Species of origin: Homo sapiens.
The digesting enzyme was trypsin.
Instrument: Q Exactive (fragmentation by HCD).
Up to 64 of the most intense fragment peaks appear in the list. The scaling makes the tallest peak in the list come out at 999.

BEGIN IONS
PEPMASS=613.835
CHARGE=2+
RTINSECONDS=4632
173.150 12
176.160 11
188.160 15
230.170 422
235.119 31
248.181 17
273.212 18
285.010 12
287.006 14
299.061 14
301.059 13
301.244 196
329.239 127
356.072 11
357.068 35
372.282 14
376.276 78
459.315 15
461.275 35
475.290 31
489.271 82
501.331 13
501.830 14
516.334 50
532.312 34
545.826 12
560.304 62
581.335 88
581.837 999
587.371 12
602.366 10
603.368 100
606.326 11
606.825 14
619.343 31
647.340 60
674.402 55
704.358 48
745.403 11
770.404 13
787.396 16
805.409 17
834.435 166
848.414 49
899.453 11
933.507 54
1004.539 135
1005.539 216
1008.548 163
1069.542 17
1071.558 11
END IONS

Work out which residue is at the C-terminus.
Lysine (K)

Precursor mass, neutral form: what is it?
1225.655 Da, found by subtracting 1.00728 from the m/z and multiplying the difference by 2.

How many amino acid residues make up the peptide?
Residue count: 7.

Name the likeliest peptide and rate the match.
1. (+229.16)-VC(+57.02)ASGM(+15.99)K(+229.16) (99%)

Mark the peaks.
230.170 whole tag; 301.244 a1; 329.239 b1; 376.276 y1; 459.315 y2-CH4SO; 461.275 a2; 489.271 b2; 516.334 y3-CH4SO; 532.312 a3; 560.304 b3; 581.837 parent-CH4SO²⁺; 603.368 y4-CH4SO; 619.343 a4; 647.340 b4; 674.402 y5-CH4SO; 704.358 b5; 787.396 b6-CH4SO; 834.435 y6-CH4SO